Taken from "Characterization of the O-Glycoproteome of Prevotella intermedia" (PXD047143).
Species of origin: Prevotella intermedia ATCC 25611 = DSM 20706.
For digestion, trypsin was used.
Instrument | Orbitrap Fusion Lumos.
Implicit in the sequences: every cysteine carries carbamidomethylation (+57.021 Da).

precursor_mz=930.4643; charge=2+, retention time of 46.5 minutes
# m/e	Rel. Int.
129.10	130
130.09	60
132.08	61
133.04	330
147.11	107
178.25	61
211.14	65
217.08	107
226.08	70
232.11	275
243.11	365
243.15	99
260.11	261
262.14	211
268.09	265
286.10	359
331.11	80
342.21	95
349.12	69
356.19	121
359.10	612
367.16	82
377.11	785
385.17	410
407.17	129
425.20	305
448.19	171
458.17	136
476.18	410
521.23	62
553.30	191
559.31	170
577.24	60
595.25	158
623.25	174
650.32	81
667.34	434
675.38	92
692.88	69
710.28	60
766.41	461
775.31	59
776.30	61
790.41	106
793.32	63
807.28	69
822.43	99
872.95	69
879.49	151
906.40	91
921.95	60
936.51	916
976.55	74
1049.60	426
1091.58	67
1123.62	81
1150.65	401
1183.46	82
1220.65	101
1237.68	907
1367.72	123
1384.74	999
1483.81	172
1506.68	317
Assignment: N[Deamidated]TCVFSTLGIVNKYDK 99%
Share of listed intensity explained: 77%
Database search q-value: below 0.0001
Peak annotations:
mz,ion
129.10,y1-H2O
130.09,y1-NH3
133.04,immonium C(cam)
147.11,y1
217.08,b2
232.11,int. CV-CO
243.15,int. NK
260.11,int. CV
262.14,y2
342.21,int. VNK
349.12,a3
359.10,b3-H2O
377.11,b3
407.17,int. CVF
425.20,y3
448.19,a4
458.17,b4-H2O
476.18,b4
521.23,int. NKYD
553.30,y4
595.25,a5
623.25,b5
650.32,y5-NH3
667.34,y5
692.88,y12^2
710.28,b6
766.41,y6
793.32,b7-H2O
822.43,y14^2
872.95,y15^2
879.49,y7
906.40,b8-H2O
921.95,precursor-NH3^2
936.51,y8
1049.60,y9
1150.65,y10
1220.65,y11-NH3
1237.68,y11
1367.72,y12-NH3
1384.74,y12
1483.81,y13